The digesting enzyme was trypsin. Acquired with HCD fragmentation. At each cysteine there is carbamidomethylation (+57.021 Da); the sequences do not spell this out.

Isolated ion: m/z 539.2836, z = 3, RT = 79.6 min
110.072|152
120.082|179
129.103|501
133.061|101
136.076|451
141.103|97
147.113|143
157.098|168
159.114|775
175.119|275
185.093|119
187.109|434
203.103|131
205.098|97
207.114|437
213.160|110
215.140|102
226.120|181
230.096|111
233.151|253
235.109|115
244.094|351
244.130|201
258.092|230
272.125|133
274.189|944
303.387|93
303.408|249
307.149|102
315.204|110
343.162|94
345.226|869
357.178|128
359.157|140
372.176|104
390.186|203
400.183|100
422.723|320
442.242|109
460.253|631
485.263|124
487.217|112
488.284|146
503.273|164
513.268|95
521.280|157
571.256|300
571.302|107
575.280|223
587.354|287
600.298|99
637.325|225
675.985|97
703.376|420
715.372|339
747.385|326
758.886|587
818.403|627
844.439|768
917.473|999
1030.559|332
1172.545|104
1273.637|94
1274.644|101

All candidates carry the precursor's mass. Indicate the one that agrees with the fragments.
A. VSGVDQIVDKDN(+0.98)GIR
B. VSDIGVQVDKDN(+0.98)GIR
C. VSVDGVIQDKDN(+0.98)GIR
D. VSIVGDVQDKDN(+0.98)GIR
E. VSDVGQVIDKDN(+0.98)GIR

VSGVDQIVDKDN(+0.98)GIR, candidate A. Series b and y, matched ions: 15 for A, 12 for B, 10 for C, 11 for D and 11 for E.

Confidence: 0.99
Peaks accounted for: 129.103 = internal GV-CO; 157.098 = internal GV; 159.114 = a(2); 175.119 = y(1); 187.109 = b(2); 213.160 = internal IV; 226.120 = b(3)-H2O; 244.094 = internal DQ; 244.130 = b(3); 272.125 = internal GVD; 343.162 = internal VDQ; 345.226 = y(3); 357.178 = internal DQI; 359.157 = internal DKD; 400.183 = internal GVDQ; 442.242 = y(4)-H2O; 460.253 = y(4); 521.280 = b(10)²⁺; 571.302 = y(10)-NH3²⁺; 575.280 = y(5); 637.325 = y(11)²⁺; 703.376 = y(6); 715.372 = y(13)²⁺; 758.886 = y(14)²⁺; 818.403 = y(7); 917.473 = y(8); 1030.559 = y(9); 1273.637 = y(11); 1274.644 = y(11) 13C